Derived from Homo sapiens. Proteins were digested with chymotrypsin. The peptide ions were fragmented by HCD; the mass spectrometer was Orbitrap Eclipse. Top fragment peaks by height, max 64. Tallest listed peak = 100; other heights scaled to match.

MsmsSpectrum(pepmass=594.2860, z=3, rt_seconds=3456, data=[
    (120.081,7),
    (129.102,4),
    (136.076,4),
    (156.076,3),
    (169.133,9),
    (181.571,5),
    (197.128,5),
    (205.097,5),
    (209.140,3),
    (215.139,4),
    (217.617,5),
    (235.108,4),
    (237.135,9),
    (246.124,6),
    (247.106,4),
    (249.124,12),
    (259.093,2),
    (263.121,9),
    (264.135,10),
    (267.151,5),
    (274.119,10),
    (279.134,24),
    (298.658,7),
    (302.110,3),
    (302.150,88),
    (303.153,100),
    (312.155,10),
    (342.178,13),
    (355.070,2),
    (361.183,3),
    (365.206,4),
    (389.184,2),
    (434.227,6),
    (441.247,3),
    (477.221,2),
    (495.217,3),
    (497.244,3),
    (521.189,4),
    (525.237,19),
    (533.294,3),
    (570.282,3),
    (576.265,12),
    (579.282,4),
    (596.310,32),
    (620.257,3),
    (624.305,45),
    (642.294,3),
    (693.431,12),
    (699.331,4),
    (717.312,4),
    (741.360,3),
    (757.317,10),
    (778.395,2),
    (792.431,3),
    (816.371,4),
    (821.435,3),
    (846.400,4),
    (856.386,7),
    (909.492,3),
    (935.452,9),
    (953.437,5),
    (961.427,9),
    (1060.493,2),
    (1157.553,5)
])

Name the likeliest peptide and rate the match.
RHAC[Carbamidomethyl]VPVDFEEVHVS (almost certain, 99%)

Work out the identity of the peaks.
120.081 = imm(F), 263.121 = b4++, 312.155 = int(PVD), 342.178 = y3, 361.183 = b6++, 365.206 = b3, 441.247 = y4, 495.217 = int(EEVH), 497.244 = a4, 521.189 = int(DFEE), 525.237 = b4, 570.282 = y5, 579.282 = y10++, 596.310 = a5, 624.305 = b5, 699.331 = y6, 717.312 = int(PVDFEE), 846.400 = y7, 935.452 = b8, 961.427 = y8, 1060.493 = y9, 1157.553 = y10

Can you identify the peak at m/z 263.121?
The ion observed at m/z 263.121 is b4++. It represents the first 4 residues (RHAC), charge 2+.

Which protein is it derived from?
Isocitrate dehydrogenase [NAD] subunit gamma, mitochondrial (IDH3G, P51553), residues 78 to 92.

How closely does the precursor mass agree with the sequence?
The error is 0.0 ppm, given a calculated m/z of 594.2860.

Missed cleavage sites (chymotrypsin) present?
The enzyme failed to cut after F9, giving a count of 1.